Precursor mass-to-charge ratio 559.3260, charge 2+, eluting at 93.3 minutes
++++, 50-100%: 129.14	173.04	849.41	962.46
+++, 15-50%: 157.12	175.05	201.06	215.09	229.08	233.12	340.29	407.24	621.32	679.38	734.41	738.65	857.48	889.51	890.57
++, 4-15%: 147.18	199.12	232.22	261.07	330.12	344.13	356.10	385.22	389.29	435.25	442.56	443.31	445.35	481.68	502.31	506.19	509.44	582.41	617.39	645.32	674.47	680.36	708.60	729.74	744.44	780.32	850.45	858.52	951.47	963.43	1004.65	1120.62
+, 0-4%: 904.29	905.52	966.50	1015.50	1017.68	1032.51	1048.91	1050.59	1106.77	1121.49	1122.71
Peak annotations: 147.18 -> y1, 502.31 -> y4, 1004.65 -> y8, 129.14 -> y1-18, 233.12 -> a2, 261.07 -> y2 or b2, 857.48 -> y7 or b7
Match: LFQRALQNK (0.90)
Protein match: Cytoplasmic dynein 2 heavy chain 1 (Dync2h1, Q45VK7)
Order not shown by the fragments: F2-A5, L6-N8

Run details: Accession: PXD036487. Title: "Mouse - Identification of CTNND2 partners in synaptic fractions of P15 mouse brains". Source species: Mus musculus. Experimental condition: strain: Swiss; material: brain synaptic membrane fraction; time: postnatal day 15. For digestion, trypsin was used. Note that the data were acquired on Orbitrap Fusion with HCD fragmentation. The fragment scans are low resolution (about ±0.5 m/z).